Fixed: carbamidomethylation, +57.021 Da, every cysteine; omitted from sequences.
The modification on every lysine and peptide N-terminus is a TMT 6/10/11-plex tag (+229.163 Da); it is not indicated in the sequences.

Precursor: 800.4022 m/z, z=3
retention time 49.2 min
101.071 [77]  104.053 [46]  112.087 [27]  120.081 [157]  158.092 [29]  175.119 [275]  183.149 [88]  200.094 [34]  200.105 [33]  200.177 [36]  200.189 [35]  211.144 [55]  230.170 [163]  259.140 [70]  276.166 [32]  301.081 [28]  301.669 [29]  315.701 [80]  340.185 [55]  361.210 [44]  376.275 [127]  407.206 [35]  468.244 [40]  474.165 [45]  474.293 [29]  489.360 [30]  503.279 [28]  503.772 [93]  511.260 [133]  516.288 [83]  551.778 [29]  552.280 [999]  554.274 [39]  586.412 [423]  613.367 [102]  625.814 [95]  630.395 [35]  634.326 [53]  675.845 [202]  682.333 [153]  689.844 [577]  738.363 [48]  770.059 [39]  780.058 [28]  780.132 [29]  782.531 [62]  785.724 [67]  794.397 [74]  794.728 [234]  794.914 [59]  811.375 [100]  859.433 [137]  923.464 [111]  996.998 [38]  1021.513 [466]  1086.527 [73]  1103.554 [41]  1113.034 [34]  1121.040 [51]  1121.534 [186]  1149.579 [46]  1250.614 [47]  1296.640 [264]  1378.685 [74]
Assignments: 101.071 is immonium Q, 104.053 is immonium M, 112.087 is immonium R-NH3, 120.081 is immonium F, 158.092 is y1-NH3+, 175.119 is y1+, 183.149 is int PL-CO, 211.144 is int PL, 230.170 is whole tag, 259.140 is y2-NH3+, 276.166 is y2+, 315.701 is b3++, 340.185 is int PLE, 361.210 is b1+, 407.206 is y3+, 468.244 is int QPLE, 474.165 is int PTCD, 474.293 is b2+, 511.260 is y8++, 552.280 is b7++, 554.274 is y4+, 613.367 is b3-NH3+, 625.814 is b8++, 630.395 is b3+, 682.333 is y5+, 689.844 is b9++, 738.363 is b10++, 794.397 is p-H2O+++, 794.728 is p-NH3+++, 794.914 is b11++, 811.375 is y6+, 859.433 is b12++, 923.464 is b13++, 996.998 is b14++, 1021.513 is y8+, 1086.527 is b7-NH3+, 1103.554 is b7+, 1113.034 is b16++, 1149.579 is y9+, 1250.614 is b8+, 1296.640 is y10+, 1378.685 is b9+
Candidate: MLRPTCDFQPLEQFMTR 99%
Modifications: only the fixed ones
Elemental formula: C102[13C]4H168N27[15N]O29S3
Monoisotopic mass: 2398.1799 Da
Precursor mass error: +2.0 ppm
Explained intensity: 76%
Bond coverage: 13 of 16
Order not shown by the fragments: P4-D7

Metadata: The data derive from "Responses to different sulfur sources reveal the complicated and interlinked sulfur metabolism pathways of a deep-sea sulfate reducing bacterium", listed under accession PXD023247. The sample is from Oceanidesulfovibrio marinus. Experimental condition: run type: fraction series; strain: CS1; material: cells. Protease for the digest: trypsin. Instrument: Q Exactive Plus (fragmentation by HCD).